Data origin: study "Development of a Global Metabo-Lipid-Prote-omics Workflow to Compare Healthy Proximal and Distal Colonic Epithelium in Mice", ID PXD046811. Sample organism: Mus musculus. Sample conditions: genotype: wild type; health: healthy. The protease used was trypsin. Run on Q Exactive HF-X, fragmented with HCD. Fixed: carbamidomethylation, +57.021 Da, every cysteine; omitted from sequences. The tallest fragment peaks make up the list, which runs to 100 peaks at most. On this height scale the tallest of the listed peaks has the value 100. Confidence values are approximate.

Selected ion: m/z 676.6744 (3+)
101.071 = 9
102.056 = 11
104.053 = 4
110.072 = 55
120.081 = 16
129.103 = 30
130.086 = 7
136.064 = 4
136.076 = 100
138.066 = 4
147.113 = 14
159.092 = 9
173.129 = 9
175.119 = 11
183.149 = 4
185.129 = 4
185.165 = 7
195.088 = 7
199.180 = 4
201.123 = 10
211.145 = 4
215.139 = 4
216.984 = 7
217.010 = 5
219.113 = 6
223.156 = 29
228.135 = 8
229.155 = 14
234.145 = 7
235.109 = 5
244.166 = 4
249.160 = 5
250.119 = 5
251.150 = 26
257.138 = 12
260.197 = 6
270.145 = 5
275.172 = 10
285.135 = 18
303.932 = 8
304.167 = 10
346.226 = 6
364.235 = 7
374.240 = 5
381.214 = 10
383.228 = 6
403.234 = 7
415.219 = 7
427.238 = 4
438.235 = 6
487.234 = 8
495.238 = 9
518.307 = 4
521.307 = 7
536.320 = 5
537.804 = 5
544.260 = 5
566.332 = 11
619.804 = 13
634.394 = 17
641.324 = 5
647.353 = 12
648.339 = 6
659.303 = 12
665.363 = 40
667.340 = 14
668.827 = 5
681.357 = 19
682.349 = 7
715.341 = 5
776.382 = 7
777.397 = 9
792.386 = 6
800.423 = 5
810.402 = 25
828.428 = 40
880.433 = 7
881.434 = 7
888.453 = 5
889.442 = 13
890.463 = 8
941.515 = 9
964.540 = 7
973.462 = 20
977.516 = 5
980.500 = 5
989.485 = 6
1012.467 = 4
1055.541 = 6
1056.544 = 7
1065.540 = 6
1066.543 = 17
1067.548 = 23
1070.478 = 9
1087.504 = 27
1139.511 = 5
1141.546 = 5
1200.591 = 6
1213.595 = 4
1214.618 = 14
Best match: HIIATEYLNYEDGKFSK - firm
Formula: C93H138N22O29
Monoisotopic mass: 2027.0000 Da
Precursor error: +0.7 ppm
Bond coverage: 13 of 16
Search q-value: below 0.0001
Ion assignments: imm. Y 136.076, imm. H 110.072, b6 665.363, b7 828.428, y1-H2O 129.103, a2 223.156, y9 1087.504, b2 251.150, y7 810.402, y8 973.462, y6 681.357, imm. F 120.081, y1 147.113, y15²⁺ 889.442, b6-H2O 647.353, y5 566.332, imm. E 102.056, y3 381.214, b8 941.515, y9-NH3 1070.478, LN internal 228.135, y8²⁺ 487.234, y2 234.145, y15-H2O²⁺ 880.433, y1-NH3 130.086, IATE internal 415.219, b3 364.235, y7-H2O 792.386, y10 1200.591, b3-H2O 346.226, b5 536.320, FS internal 235.109, y9²⁺ 544.260, IA internal 185.129, b5-H2O 518.307